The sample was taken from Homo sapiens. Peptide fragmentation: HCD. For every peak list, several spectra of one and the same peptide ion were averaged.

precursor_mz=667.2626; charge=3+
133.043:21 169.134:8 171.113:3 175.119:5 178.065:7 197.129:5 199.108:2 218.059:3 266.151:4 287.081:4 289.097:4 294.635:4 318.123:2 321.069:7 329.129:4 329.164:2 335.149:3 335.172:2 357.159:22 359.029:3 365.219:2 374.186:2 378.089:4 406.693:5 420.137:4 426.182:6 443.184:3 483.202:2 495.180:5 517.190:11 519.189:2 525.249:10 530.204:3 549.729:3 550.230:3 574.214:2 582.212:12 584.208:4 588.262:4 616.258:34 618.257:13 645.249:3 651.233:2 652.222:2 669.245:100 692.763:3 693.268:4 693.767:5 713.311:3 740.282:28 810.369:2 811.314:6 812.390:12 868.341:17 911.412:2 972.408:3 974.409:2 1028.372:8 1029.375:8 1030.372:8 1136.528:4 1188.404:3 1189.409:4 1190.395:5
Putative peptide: PVC(+57.02)C(+57.02)VPVC(+57.02)C(+57.02)GAASSC(+57.02)C(+57.02)R (very strong, 99%)
Modifications: carbamidomethylation on C3, carbamidomethylation on C4, carbamidomethylation on C8, carbamidomethylation on C9, carbamidomethylation on C15 and carbamidomethylation on C16
Formula: C75H126N26O26S6
Monoisotopic mass: 1998.7661 Da
Bonds covered: 15 of 16
Protein match: Keratin-associated protein 10-11 (KRTAP10-11, P60412)
Position in protein: 112-128
Species: Homo sapiens
Fragment assignments: 669.25 y5; 616.26 b5; 740.28 y6; 357.16 b3; 133.04 immonium C(cam); 868.34 y8; 582.21 y4; 517.19 b4; 1030.37 y9 2nd isotope; 169.13 a2; 1029.38 y9 isotope; 1028.37 y9; 321.07 int(C(+57.02)C(+57.02)); 811.31 y7; 1190.40 y10 2nd isotope; 197.13 b2; 175.12 y1; 495.18 y3; 693.77 y12^2+ 2nd isotope; 289.10 int(C(+57.02)GA); 1189.41 y10 isotope; 693.27 y12^2+ isotope; 420.14 int(VC(+57.02)C(+57.02)); 378.09 int(C(+57.02)C(+57.02)G); 588.26 a5; 713.31 b6; 645.25 int(PVC(+57.02)C(+57.02)GA); 335.15 y2; 1188.40 y10; 218.06 int(C(+57.02)G); 692.76 y12^2+; 972.41 b8; 651.23 y5-H2O; 329.16 a3; 318.12 y2-NH3; 652.22 y5-NH3; 574.21 int(PVC(+57.02)C(+57.02)G)